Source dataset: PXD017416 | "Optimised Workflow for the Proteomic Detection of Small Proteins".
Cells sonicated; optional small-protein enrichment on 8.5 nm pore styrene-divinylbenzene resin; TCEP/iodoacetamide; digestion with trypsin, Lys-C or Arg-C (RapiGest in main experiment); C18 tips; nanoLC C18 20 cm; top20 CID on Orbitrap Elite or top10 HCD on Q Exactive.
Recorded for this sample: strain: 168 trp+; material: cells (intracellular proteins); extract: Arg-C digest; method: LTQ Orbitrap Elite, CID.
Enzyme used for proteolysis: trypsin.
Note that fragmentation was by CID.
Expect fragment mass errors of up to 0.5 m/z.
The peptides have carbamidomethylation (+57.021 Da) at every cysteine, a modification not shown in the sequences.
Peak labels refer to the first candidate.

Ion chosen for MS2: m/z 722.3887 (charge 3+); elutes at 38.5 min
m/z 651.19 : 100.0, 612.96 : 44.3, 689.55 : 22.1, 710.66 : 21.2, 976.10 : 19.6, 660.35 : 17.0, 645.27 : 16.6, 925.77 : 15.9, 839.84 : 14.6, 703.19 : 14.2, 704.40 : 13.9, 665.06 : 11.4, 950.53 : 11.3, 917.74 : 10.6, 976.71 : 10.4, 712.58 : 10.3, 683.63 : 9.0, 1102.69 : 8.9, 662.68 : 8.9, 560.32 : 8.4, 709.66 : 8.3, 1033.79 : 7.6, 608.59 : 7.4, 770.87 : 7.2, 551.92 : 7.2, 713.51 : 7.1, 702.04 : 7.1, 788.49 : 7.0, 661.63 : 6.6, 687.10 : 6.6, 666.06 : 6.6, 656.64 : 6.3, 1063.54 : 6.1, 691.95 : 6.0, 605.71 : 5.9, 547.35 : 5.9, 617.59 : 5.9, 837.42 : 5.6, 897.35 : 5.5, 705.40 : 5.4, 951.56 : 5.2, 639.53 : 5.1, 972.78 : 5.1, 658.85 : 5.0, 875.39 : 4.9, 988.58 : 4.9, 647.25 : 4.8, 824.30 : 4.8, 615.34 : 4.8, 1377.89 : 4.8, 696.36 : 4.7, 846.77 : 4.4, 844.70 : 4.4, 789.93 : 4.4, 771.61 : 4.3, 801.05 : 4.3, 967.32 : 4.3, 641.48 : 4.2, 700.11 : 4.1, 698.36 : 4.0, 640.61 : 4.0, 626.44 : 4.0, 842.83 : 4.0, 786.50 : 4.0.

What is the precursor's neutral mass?
2164.144 Da [(m/z − 1.00728) × 3].

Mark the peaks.
547.35 -> y5, 551.92 -> y10(2+), 560.32 -> y15(3+), 608.59 -> y11(2+), 651.19 -> y18(3+), 660.35 -> y6, 665.06 -> y12(2+), 689.55 -> b13(2+) or y19(3+), 712.58 -> y13-18(2+), 788.49 -> y7, 837.42 -> b8, 839.84 -> y15(2+), 917.74 -> y8, 925.77 -> y17(2+), 950.53 -> b9, 951.56 -> b9+i, 976.10 -> y18(2+), 988.58 -> y9, 1033.79 -> y19(2+), 1063.54 -> b10, 1102.69 -> y10, 1377.89 -> b13

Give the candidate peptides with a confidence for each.
VDTGDHVIIINAEKIELTGK - 0.99

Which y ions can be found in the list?
y5, y6, y7, y8, y9, y10, y11, y12, y15, y17, y18 and y19.

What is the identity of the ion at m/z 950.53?
The ion observed at m/z 950.53 is b9. It represents the first 9 residues (VDTGDHVII), charge 1+.

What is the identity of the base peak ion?
m/z 651.19 = y18(3+); the last 18 residues (TGDHVIIINAEKIELTGK), charge 3+.